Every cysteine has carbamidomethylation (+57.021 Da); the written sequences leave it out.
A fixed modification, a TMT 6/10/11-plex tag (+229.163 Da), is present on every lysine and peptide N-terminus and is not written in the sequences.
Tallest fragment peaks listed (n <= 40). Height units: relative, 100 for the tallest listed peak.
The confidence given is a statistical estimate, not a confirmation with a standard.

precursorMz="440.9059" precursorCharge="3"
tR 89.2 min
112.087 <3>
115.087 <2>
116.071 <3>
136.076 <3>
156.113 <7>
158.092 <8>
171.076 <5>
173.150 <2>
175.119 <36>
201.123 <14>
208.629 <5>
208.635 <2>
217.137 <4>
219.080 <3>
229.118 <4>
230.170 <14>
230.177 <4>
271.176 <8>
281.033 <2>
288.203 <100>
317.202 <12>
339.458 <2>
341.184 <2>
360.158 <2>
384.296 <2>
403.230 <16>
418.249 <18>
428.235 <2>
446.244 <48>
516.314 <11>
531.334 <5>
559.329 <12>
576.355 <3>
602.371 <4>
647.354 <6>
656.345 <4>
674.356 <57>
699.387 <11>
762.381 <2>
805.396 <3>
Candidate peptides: {"SELDMLDIR": "99%"}
Mods: only the fixed ones
Theoretical neutral mass: 1319.6958 Da
Precursor error: +0.1 ppm
Explained intensity: 85%
Bonds covered: 8 of 8
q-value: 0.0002
From protein: Annexin A6 (ANXA6, P08133)
Protein positions: 282-290
Peak annotations:
175.12: y1
288.20: y2
403.23: y3
516.31: y4
647.35: y5
762.38: y6
317.20: b1
446.24: b2
559.33: b3
674.36: b4
805.40: b5
158.09: y1-NH3
271.18: y2-NH3
428.24: b2-H2O
656.35: b4-H2O
418.25: a2
531.33: a3
201.12: internal LD-CO
229.12: internal LD
360.16: internal LDM
112.09: imm R-NH3
230.17: intact tag

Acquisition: The sample was obtained from Homo sapiens. Conditions of this sample: run type: fraction series; material: cells; fraction: 2. Digestion enzyme: trypsin. Spectra from Q Exactive HF, fragmentation method HCD.